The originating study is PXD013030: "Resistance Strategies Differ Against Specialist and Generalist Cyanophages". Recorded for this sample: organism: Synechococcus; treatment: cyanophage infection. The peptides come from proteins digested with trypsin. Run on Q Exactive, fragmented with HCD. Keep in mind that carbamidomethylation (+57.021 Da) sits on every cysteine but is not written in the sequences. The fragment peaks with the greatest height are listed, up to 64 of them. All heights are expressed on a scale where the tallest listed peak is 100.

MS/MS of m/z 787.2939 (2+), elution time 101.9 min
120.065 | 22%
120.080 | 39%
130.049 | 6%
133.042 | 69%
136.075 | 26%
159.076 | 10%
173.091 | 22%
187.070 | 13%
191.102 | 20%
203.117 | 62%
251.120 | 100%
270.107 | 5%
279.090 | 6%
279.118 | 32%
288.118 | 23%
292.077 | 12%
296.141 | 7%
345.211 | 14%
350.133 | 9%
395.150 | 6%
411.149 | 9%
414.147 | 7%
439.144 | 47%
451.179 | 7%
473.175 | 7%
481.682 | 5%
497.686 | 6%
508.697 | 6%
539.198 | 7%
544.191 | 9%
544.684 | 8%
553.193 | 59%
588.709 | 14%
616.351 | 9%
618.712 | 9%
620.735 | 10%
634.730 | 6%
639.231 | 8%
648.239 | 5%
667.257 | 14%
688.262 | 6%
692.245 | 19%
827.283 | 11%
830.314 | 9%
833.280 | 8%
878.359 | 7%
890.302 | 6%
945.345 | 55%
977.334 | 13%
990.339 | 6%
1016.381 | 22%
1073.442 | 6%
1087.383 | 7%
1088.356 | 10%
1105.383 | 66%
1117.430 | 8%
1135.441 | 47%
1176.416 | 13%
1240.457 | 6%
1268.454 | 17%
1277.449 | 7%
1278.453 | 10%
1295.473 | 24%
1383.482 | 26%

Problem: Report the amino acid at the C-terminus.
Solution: Threonine, T.

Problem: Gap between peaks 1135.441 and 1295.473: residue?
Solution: The step is 160.032; cysteine (C) with carbamidomethylation has residue mass 160.031 and matches it.

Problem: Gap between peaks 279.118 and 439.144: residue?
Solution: The gap is 160.026, which matches cysteine (C) with carbamidomethylation, residue mass 160.031.

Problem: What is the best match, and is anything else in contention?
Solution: FMCPCHGSQYDAT
Probability correct: 0.99
Alternatives: none close

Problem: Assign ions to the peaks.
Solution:
120.065	y1
120.080	immonium F
133.042	immonium C(cam)
136.075	immonium Y
159.076	internal DA-28
173.091	y2-18
187.070	internal DA
191.102	y2
251.120	a2
279.118	b2
288.118	y3-18
292.077	internal MC
350.133	internal YDA
395.150	internal PCH
411.149	a3
439.144	b3
451.179	y4-18
539.198	internal PCHGS
544.191	b9-18^2
544.684	b9-17^2
553.193	b9^2
634.730	b10^2
639.231	y11-18^2
648.239	y11^2
667.257	y6-17
692.245	b11^2
833.280	b6
878.359	y8
890.302	b7
977.334	b8
1087.383	b9-18
1088.356	b9-17
1105.383	b9
1117.430	y10-18
1135.441	y10
1240.457	a10
1268.454	b10
1277.449	y11-18
1278.453	y11-17
1295.473	y11
1383.482	b11

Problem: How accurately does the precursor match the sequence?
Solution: Computed m/z 787.2971, giving -4.0 ppm error.